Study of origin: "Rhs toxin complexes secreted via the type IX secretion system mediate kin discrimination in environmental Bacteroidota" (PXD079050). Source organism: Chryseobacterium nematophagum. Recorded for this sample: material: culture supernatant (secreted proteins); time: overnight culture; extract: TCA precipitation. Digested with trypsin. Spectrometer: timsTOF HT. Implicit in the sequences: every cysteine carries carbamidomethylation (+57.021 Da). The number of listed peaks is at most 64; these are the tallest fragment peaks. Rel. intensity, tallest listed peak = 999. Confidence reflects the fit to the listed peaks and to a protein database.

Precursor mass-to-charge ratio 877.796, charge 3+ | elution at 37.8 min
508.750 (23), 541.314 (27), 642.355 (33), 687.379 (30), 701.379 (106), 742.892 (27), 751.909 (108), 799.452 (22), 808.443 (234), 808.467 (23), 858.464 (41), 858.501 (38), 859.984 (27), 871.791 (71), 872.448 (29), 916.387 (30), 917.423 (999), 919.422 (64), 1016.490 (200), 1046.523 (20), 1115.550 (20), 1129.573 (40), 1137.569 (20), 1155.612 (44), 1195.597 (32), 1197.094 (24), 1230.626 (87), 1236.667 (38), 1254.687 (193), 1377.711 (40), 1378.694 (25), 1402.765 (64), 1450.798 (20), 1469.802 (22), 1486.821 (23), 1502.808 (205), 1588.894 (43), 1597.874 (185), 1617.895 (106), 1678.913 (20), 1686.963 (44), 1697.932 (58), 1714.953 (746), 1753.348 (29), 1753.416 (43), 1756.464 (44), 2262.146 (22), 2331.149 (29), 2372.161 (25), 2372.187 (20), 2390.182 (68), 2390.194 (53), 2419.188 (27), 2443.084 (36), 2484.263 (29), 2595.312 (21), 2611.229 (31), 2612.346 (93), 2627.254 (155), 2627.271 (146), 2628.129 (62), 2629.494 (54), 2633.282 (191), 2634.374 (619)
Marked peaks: y8+ at 917.423; y9+ at 1016.490; y9++ at 508.750; y10+ at 1129.573; y11+ at 1230.626; y12+ at 1377.711; y21+ at 2390.182; y21++ at 1195.597; b5+ at 541.314; b6+ at 642.355; b10+ at 1155.612; b11+ at 1254.687; b12++ at 701.379; b13+ at 1502.808; b13++ at 751.909; b14++ at 808.443; b15+ at 1714.953; b21+ at 2372.161; b11-H2O+ at 1236.667; b13-H2O++ at 742.892; b14-H2O+ at 1597.874; b15-NH3+ at 1697.932; a15+ at 1686.963; precursor-H2O+++ at 871.791
Candidate sequences:
- LKNNATKQEQVFTLVPDNESDLK (probable, 90%)
Modified residues: none | Cleavages seen: 10 of 22 | Protein match: Transcription elongation factor GreA (greA, A0A3M7LEQ0) | Protein positions: 92-114 | Protein's organism: Chryseobacterium nematophagum | Observed mass: 2630.366 Da